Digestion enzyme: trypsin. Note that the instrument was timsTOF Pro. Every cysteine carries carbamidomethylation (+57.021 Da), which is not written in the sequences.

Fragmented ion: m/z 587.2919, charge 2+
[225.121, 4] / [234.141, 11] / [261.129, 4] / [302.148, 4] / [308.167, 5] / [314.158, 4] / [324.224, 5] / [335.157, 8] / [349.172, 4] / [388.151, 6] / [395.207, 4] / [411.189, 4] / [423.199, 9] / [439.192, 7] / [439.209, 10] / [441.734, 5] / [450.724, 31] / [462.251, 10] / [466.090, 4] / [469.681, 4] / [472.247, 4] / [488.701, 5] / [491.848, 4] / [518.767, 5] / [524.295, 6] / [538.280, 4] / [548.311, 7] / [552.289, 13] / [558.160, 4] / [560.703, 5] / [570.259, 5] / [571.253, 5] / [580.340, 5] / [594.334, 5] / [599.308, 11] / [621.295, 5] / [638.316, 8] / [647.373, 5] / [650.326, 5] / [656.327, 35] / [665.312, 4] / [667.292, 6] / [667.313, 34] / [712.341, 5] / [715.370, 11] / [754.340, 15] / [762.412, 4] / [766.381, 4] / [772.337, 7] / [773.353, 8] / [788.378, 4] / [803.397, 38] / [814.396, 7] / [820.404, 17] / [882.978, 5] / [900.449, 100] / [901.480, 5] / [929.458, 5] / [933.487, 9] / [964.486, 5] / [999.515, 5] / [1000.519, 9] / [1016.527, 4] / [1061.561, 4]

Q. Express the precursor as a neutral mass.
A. It is 1172.569 Da, since (m/z − 1.00728) × 2 gives that value.

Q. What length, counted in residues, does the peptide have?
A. It has 11 residues.

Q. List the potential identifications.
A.
#1 SSVPFGHLDSK - firm, 99%

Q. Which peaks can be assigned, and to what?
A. y(2)+ at 234.14 | internal PFG at 302.15 | internal GHL at 308.17 | y(3)+ at 349.17 | y(8)++ at 450.72 | y(4)+ at 462.25 | internal PFGHL at 552.29 | y(5)+ at 599.31 | y(6)-H2O+ at 638.32 | y(6)+ at 656.33 | internal PFGHLD at 667.31 | b(7)+ at 712.34 | y(7)+ at 803.40 | y(8)+ at 900.45 | y(9)+ at 999.52

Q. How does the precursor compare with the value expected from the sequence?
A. theoretical_mz=587.2986; error=-11.4 ppm.

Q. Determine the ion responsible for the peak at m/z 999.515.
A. The peak at m/z 999.515 is y(9)+: the last 9 residues (VPFGHLDSK), charge 1+.